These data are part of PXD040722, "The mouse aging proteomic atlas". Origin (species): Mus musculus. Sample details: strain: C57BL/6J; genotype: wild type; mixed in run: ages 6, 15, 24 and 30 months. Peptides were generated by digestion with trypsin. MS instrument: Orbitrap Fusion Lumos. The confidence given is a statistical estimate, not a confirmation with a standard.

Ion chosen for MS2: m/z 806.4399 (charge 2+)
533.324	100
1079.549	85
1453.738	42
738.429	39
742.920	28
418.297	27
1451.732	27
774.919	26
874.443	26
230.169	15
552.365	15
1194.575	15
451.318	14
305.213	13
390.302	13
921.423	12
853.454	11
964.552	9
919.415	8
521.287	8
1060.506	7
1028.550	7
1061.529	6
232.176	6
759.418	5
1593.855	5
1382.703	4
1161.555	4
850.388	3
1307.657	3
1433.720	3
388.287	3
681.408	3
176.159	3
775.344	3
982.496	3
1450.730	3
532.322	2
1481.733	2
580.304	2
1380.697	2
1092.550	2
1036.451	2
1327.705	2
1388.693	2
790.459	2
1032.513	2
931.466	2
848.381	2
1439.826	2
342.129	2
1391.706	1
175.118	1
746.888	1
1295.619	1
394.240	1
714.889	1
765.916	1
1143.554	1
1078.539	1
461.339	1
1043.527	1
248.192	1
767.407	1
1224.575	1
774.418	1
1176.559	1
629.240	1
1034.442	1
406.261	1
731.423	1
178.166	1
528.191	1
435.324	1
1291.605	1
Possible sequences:
  [TMTpro]-IDPEDGETK[TMTpro] (prob. 99%)
Formula: C57[13C]14H116N12[15N]4O25; Calculated monoisotopic mass: 1610.8649 Da; Error: +0.2 ppm; Cleavages seen: 8 of 8; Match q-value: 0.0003; Neutral mass: 1610.865 Da; Stretches of unproven order: none
Explained peaks:
  451.318 y_1
  552.365 y_2
  681.408 y_3
  738.429 y_4
  853.454 y_5
  982.496 y_6
  1079.549 y_7
  1194.575 y_8
  418.297 b_1
  533.324 b_2
  759.418 b_4
  874.443 b_5
  931.466 b_6
  1060.506 b_7
  1161.555 b_8
  1061.529 y_7-H2O
  1176.559 y_8-H2O
  1143.554 b_8-H2O
  390.302 a_1
  731.423 a_4
  1032.513 a_7
  342.129 internal DPE
  528.191 internal PEDGE
  629.240 internal PEDGET
  305.213 whole tag